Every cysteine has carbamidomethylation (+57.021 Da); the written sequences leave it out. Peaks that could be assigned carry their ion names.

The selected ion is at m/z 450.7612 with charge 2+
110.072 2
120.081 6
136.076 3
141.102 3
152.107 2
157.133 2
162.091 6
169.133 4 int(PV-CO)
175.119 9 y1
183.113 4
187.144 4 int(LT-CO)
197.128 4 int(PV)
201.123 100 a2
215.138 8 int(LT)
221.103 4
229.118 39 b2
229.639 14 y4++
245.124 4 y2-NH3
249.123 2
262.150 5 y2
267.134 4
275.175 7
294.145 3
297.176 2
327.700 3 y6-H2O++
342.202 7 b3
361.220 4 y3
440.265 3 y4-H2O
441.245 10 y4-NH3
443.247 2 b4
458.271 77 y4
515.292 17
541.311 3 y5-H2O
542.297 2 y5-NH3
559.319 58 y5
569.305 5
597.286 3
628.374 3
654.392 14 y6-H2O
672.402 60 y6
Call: DLLTPVSR, 0.99
Mass error: +0.2 ppm
Bond coverage: 6 of 7
Observed mass: 899.508 Da
Residues the ladder does not order: D1-L2

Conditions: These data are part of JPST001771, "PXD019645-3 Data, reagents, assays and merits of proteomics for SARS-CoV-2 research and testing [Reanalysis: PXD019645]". Cell lysates digested, peptides fractionated into many fractions (possibly stable isotope labelled), analysed by LC-MS/MS on an Orbitrap Fusion Lumos; reanalysed with MaxQuant. Conditions of this sample: material: cells. Digest: trypsin. For these measurements the instrument was Orbitrap Fusion Lumos.